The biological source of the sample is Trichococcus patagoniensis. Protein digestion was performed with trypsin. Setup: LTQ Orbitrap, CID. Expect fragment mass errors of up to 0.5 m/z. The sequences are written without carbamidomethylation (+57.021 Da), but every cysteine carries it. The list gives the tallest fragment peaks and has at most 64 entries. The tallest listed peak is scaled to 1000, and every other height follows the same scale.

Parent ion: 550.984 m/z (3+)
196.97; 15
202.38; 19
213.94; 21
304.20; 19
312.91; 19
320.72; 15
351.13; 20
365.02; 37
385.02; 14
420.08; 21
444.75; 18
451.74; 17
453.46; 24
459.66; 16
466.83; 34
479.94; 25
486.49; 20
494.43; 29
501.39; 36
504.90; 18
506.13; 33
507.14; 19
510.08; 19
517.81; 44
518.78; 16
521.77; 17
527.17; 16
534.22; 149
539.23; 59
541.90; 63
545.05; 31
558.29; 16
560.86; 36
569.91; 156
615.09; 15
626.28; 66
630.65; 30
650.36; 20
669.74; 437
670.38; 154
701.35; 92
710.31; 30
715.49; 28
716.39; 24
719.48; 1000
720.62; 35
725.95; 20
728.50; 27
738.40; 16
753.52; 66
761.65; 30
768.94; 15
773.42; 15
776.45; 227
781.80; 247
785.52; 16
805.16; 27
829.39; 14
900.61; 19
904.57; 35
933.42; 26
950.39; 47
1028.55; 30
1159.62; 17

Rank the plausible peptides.
VNVSIHTAKPGMVIGK
Est. probability: 0.99

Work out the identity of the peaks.
| m/z | ion |
|---|---|
| 213.94 | b2 |
| 466.83 | b9-H2O++ |
| 501.39 | y10++ |
| 560.86 | y11-H2O++ |
| 569.91 | y11++ |
| 626.28 | y12++ |
| 669.74 | y13++ |
| 701.35 | y7 |
| 715.49 | b14-H2O++ |
| 719.48 | y14++ |
| 776.45 | y15++ |
| 950.39 | b9 |